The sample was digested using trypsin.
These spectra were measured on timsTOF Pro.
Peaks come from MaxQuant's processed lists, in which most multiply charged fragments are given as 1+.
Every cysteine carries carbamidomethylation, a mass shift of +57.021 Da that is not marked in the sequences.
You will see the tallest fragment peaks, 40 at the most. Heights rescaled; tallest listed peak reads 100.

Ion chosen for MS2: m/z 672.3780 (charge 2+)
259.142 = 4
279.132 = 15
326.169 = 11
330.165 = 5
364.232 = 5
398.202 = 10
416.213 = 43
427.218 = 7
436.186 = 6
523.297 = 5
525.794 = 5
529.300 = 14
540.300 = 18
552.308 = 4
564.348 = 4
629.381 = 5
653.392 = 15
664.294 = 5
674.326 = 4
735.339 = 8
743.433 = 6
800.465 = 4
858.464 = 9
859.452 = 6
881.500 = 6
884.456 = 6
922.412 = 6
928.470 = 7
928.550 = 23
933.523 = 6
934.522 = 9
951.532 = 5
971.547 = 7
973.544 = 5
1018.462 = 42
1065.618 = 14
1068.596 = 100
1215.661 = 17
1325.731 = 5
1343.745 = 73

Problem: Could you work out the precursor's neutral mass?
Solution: Using (m/z − 1.00728) × 2, the mass is 1342.741 Da.

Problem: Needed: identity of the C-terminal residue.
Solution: Lysine, symbol K.

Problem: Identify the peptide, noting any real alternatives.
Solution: KFPLDTLIPDGK, very likely

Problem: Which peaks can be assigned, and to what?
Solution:
y10: 1068.596
y4: 416.213
b8: 928.550
y11: 1215.661
int(PLDTLI): 653.392
y5: 529.300
int(PLD): 326.169
y4-18: 398.202
y8: 858.464
int(PLDT): 427.218
y9: 971.547
y7: 743.433
int(LDT): 330.165
y10-18(2+): 525.794
b2-17: 259.142

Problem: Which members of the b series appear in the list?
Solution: b8.

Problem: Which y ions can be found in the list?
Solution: y4, y5, y7, y8, y9, y10 and y11.